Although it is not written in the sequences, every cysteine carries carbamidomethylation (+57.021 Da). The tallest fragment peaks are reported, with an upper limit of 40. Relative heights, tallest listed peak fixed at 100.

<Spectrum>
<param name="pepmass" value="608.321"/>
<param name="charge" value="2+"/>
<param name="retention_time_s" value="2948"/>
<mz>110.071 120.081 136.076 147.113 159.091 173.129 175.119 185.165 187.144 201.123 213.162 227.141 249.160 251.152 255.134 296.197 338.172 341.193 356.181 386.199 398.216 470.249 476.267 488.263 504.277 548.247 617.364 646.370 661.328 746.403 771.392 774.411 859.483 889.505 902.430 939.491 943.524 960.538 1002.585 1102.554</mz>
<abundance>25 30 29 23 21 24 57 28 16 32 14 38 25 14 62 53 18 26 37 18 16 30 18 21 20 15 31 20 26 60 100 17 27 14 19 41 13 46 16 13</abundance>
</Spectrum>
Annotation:
mz,ion
147.113,y1 +K
341.193,y3 +HG
488.263,y4 +F
771.392,y6 +PW
386.199,y6^2+
902.430,y7 +M
1102.554,y9 +SL
201.123,b2 +LS
470.249,y4-18
296.197,b3-18
173.129,a2
110.071,imm. H
120.081,imm. F
159.091,imm. W
Interpretation: LSLMPWFHGK 99%
Calculated mass: 1214.6270 Da; Explained intensity: 38%; Bond coverage: 7 of 9; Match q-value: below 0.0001; Neutral mass: 1214.627 Da; Stretches of unproven order: P5-W6, H8-G9

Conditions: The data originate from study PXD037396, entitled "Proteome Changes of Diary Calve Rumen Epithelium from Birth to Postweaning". The sample is from Bos taurus. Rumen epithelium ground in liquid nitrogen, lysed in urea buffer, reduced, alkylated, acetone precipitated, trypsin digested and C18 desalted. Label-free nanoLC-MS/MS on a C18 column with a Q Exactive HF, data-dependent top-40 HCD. Recorded for this sample: strain: Holstein; material: rumen epithelium. The protease used was trypsin. Tandem mass spectra were obtained on Q Exactive HF by means of HCD fragmentation.